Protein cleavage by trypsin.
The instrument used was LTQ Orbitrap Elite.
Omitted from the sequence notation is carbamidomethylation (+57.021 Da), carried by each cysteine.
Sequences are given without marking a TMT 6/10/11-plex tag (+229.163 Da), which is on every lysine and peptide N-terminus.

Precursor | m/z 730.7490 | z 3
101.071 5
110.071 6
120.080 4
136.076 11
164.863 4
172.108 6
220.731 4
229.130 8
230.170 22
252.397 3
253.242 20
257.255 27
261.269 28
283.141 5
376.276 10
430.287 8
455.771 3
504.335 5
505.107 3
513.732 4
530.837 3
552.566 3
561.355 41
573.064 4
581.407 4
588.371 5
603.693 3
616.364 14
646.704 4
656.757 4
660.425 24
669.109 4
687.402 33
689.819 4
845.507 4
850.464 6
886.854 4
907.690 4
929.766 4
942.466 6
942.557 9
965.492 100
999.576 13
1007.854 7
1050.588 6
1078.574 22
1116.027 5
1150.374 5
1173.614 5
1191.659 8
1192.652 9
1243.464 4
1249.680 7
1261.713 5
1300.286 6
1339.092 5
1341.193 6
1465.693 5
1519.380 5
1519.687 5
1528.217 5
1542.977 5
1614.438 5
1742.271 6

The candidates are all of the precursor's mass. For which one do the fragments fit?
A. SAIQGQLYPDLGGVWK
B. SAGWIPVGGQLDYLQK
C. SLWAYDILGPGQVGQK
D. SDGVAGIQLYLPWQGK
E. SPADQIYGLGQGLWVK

Best fit: C
Count the b and y ions that match: 1 for A, 2 for B, 14 for C, 2 for D and 1 for E.

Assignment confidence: near certain, 99%
Ions assigned: 101.07 -> Imm-Q; 136.08 -> Imm-Y; 230.17 -> cleaved tag; 283.14 -> internal-PGQ; 376.28 -> y1; 430.29 -> b2; 504.34 -> y2; 561.36 -> y3; 588.37 -> a3; 616.36 -> b3; 660.43 -> y4; 687.40 -> b4; 845.51 -> y6; 850.46 -> b5; 942.56 -> y7; 965.49 -> b6; 999.58 -> y8; 1050.59 -> a7; 1078.57 -> b7; 1191.66 -> b8